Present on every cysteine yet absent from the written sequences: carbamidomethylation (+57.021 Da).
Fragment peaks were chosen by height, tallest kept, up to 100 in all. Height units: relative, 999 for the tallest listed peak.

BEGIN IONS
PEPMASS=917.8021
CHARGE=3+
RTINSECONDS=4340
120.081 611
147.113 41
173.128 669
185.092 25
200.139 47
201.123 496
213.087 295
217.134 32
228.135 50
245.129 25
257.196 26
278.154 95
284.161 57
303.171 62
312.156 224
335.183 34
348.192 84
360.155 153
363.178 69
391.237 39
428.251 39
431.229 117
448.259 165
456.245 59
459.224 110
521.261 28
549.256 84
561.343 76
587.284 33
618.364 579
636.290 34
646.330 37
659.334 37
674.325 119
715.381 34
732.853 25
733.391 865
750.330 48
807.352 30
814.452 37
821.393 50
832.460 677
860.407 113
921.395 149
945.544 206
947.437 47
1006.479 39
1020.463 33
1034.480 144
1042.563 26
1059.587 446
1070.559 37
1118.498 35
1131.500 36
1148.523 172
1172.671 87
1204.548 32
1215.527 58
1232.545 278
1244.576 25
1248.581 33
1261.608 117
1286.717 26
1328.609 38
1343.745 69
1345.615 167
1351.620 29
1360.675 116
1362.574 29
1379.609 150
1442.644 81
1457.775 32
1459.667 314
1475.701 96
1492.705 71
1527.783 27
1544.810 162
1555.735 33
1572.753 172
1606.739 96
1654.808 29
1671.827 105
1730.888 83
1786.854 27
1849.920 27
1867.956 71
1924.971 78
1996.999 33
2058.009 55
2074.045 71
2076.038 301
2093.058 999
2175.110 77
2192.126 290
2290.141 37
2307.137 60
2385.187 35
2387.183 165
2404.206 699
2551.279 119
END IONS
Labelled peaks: y20 = 2093.06, y7 = 733.39, y23 = 2404.21, y8 = 832.46, a2 = 173.13, immonium F = 120.08, y6 = 618.36, b2 = 201.12, y10 = 1059.59, y20-NH3 = 2076.04, int(PD) = 213.09, y21 = 2192.13, int(PDV) = 312.16, y9 = 945.54, y4 = 448.26, y23-NH3 = 2387.18, y15 = 1544.81, int(FPD) = 360.16, y24 = 2551.28, y4-NH3 = 431.23, int(FPDV) = 459.22, y2 = 278.15, y11 = 1172.67, b3 = 348.19, int(PAGHW) = 549.26, y16 = 1730.89, y18 = 1924.97, y21-NH3 = 2175.11, y5 = 561.34, y17 = 1867.96, y13 = 1343.75, int(PAGH) = 363.18, y22 = 2307.14, int(NI) = 228.14, int(NI-CO) = 200.14, y1 = 147.11, y3 = 391.24, y22-NH3 = 2290.14, b6 = 659.33, int(PAGHWS) = 636.29, int(FP-CO) = 217.13, y14 = 1457.78, y15-NH3 = 1527.78, y10-NH3 = 1042.56, y12 = 1286.72, int(PD-CO) = 185.09, int(FP) = 245.13
Assignment: SIFPDVPAGHWSNGNINIVN(deam)GLGLMK
Chance of being right: 99%
Modified residues: deamidation on N20; Theoretical neutral mass: 2750.3850 Da; Error: -0.2 ppm; Bonds covered: 23 of 25; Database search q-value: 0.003; Neutral mass: 2750.384 Da; Order not fixed by the main ion series: S1-I2, P7-A8

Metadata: Protease: trypsin. Instrument: Orbitrap Exploris 480.